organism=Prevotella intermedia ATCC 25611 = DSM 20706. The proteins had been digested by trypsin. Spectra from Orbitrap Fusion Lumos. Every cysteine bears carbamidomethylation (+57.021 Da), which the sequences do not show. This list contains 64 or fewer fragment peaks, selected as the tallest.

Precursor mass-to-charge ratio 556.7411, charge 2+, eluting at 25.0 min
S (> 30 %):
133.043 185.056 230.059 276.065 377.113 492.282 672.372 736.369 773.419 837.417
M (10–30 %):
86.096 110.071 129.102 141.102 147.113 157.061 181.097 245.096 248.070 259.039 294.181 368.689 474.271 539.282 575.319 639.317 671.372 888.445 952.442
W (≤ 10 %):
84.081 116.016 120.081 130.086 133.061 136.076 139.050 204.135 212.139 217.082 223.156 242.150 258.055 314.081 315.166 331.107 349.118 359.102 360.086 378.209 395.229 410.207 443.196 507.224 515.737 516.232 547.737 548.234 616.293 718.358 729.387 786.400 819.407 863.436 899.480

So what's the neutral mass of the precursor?
From (m/z − 1.00728) × 2 we get 1111.468 Da.

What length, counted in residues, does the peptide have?
Residues: 9.

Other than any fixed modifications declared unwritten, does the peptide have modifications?
Yes, oxidation on M5.

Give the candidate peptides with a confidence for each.
CDTPM(ox)PTFK (almost certain, 99%)

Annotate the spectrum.
492.28 → y4
736.37 → y6
276.07 → b2
672.37 → y6-CH4SO
377.11 → b3
133.04 → a1
837.42 → y7
773.42 → y7-CH4SO
147.11 → y1
245.10 → internal PM(ox)
129.10 → y1-H2O
368.69 → y6²⁺
294.18 → y2
639.32 → y5
248.07 → a2
474.27 → y4-H2O
888.45 → y8-CH4SO
575.32 → y5-CH4SO
952.44 → y8
130.09 → y1-NH3
410.21 → y7-H2O²⁺
359.10 → b3-H2O
84.08 → imm(K-NH3)
120.08 → imm(F)
548.23 → p-H2O²⁺ isotope
395.23 → y3
258.06 → b2-H2O
443.20 → internal TPM(ox)P
547.74 → p-H2O²⁺
217.08 → internal DT
819.41 → y7-H2O
718.36 → y6-H2O
349.12 → a3

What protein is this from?
NADH-quinone oxidoreductase subunit N (nuoN, A0A0T7APS3), residues 438 to 446.

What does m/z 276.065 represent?
The peak at m/z 276.065 is assigned to b2, which represents the first 2 residues (CD), charge 1+.

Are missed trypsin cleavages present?
There are none.